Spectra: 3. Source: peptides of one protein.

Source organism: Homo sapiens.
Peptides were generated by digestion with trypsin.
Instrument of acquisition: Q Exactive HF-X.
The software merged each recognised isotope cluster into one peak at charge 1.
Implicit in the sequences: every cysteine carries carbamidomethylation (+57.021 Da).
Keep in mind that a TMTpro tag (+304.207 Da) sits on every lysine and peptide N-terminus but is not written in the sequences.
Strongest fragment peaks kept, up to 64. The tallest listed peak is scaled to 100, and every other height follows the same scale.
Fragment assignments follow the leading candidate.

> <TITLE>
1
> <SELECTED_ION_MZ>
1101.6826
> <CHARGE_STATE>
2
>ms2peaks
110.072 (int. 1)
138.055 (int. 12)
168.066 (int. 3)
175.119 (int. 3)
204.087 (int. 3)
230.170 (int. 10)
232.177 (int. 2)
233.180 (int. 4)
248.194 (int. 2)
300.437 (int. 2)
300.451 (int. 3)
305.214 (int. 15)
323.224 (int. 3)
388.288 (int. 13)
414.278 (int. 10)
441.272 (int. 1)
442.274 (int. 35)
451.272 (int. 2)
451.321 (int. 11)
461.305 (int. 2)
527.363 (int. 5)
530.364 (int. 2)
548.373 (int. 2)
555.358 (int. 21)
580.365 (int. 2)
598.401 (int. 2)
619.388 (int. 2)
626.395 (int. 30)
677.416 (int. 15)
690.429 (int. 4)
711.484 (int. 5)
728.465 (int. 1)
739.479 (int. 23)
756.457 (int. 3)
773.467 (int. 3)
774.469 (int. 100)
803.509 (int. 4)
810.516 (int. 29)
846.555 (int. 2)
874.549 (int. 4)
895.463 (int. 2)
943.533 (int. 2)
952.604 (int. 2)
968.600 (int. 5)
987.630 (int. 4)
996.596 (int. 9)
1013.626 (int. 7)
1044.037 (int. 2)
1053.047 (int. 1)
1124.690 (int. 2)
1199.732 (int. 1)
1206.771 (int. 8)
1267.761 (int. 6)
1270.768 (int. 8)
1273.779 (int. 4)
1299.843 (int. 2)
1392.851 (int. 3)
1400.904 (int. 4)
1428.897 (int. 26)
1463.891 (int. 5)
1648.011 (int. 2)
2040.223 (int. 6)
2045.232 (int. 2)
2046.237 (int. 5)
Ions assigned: 110.072 immonium H; 305.214 tag ion; 414.278 a1; 442.274 b1; 451.321 y1; 527.363 a2; 530.364 int(KP); 555.358 b2; 580.365 y2; 598.401 a3; 619.388 int(WK); 626.395 b3; 677.416 y3; 690.429 int(AWK); 711.484 a4; 739.479 b4; 756.457 y4-H2O; 774.469 y4; 803.509 int(IAWK); 810.516 b5; 968.600 a6; 996.596 b6; 1206.771 y5; 1392.851 y6; 1400.904 a7; 1428.897 b7; 1463.891 y7; 1648.011 y9
Putative peptide: HIAIAWKPPEK [secure]

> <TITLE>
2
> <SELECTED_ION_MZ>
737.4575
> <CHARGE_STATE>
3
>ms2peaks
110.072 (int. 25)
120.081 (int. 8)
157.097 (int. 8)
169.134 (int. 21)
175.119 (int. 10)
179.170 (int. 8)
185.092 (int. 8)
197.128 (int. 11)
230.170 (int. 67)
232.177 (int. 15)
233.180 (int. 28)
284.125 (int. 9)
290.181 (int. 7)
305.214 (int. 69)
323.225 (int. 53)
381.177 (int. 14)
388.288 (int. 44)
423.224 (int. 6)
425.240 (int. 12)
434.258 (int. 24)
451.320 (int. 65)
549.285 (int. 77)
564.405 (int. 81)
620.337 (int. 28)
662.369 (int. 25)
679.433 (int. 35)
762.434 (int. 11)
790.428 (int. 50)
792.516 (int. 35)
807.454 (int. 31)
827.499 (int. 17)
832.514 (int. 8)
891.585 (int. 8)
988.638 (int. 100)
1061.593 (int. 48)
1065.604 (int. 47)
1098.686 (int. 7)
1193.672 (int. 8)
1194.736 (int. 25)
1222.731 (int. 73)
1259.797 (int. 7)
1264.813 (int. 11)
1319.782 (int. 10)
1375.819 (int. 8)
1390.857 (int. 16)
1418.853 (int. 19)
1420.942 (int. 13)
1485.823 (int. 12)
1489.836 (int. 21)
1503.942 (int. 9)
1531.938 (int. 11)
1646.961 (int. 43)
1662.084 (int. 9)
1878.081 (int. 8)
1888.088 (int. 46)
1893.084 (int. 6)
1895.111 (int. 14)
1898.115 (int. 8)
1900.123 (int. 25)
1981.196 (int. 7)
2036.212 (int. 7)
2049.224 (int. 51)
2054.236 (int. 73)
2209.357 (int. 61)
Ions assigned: 305.214 tag ion; 425.240 int(PVLD); 434.258 b1; 451.320 y1; 549.285 b2; 564.405 y2; 662.369 b3; 679.433 y3; 762.434 a4; 790.428 b4; 792.516 y4; 891.585 y5; 988.638 y6; 1194.736 a5; 1222.731 b5; 1319.782 b6; 1390.857 a7; 1418.853 b7; 1420.942 y7; 1503.942 a8; 1531.938 b8; 1646.961 b9; 1662.084 y9
Putative peptide: EDLQKPVLDLK [secure]

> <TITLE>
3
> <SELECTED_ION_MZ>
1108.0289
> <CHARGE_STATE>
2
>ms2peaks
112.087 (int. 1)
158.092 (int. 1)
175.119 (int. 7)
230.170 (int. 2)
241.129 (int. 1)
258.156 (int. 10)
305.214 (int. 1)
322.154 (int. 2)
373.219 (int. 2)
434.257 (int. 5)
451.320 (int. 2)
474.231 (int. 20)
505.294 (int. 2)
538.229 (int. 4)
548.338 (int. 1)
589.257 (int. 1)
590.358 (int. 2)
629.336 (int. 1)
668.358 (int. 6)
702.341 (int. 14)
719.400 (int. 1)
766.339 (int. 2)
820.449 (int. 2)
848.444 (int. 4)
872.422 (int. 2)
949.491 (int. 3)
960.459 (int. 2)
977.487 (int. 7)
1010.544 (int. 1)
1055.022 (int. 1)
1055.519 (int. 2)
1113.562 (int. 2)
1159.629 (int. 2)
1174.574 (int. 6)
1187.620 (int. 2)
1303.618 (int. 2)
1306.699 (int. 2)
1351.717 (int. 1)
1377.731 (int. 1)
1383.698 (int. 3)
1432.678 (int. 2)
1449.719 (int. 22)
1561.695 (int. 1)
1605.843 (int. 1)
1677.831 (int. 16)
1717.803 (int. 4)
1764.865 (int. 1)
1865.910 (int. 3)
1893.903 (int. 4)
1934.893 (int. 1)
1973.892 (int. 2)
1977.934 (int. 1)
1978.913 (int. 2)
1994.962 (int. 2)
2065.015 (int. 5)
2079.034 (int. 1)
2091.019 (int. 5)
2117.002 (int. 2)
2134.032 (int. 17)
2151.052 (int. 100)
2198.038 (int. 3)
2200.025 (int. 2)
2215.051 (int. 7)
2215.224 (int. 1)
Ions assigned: 112.087 immonium R-NH3; 158.092 y1-NH3; 175.119 y1; 258.156 y2-CH4SO; 305.214 tag ion; 322.154 y2; 434.257 b1; 474.231 y4-CH4SO; 538.229 y4; 589.257 y5-CH4SO; 590.358 b2; 702.341 y6-CH4SO; 719.400 b3; 766.339 y6; 820.449 a4; 848.444 b4; 949.491 a5; 960.459 b5-NH3; 977.487 b5; 1159.629 a7; 1174.574 y10-CH4SO; 1187.620 b7; 1303.618 y11-CH4SO; 1449.719 b9; 1561.695 y13-CH4SO; 1677.831 b11; 1717.803 y14-CH4SO; 1764.865 b12; 1865.910 a13; 1893.903 b13; 2215.051 precursor
Putative peptide: EREEEPLFDIDSEM[+15.9949]R [secure]

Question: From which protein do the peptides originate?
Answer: Titin (TTN, Q8WZ42).